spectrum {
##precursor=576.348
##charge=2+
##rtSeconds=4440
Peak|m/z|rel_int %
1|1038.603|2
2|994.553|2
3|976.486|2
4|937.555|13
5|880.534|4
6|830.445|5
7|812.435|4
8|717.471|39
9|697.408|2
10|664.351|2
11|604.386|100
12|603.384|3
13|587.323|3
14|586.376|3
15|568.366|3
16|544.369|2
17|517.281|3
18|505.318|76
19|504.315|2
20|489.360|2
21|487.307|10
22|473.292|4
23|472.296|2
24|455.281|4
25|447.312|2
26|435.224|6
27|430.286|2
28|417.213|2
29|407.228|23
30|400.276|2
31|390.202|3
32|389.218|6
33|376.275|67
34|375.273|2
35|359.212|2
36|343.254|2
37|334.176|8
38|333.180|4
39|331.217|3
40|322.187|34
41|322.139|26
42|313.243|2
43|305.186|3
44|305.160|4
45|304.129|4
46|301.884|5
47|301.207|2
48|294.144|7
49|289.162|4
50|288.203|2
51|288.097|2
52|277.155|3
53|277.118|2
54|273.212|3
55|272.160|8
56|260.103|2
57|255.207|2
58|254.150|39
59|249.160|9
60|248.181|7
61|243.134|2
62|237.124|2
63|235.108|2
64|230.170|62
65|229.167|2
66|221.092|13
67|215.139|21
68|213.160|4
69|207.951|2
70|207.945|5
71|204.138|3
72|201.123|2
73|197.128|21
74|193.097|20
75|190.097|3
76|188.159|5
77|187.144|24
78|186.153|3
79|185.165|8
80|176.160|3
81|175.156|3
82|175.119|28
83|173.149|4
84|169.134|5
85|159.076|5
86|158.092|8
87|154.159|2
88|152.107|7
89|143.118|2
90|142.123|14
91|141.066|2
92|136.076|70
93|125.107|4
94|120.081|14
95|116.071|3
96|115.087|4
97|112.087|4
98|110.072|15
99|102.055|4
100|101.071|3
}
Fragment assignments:
ion	m/z
Imm-E	102.055
Imm-Y	136.076
int TG-H2O	141.066
int TG	159.076
int IV-CO	185.165
a2	187.144
int GY-CO	193.097
b2-H2O	197.128
int IV	213.160
b2	215.139
int GY	221.092
whole tag	230.170
int YI-CO	249.160
b3-H2O	254.150
b3	272.160
int YI	277.155
int TGY-H2O	304.129
int TGY	322.139
int GYI	334.176
y1	376.275
a4	407.228
b4-H2O	417.213
b4	435.224
y2-H2O	487.307
y2	505.318
y3-H2O	586.376
y3	604.386
y4	717.471
y5	880.534
y6	937.555
y7	1038.603
Putative peptide: LTGYIVEK[TMT6plex] [speculative]; or ITGYLVEK[TMT6plex] [speculative]; or ITGYIVEK[TMT6plex] [speculative]
Precursor neutral mass: 1150.681 Da

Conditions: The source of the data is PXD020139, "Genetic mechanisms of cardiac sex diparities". The sample derives from Mus musculus. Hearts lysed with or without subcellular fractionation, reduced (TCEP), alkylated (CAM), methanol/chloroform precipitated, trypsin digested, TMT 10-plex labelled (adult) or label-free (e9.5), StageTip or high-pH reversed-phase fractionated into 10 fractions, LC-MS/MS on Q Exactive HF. Sample conditions: material: heart; mixed conditions: sexes and strains or genotypes in one TMT set; fraction: 3. Protease used: trypsin. Spectra were acquired by HCD fragmentation; the instrument was Q Exactive HF.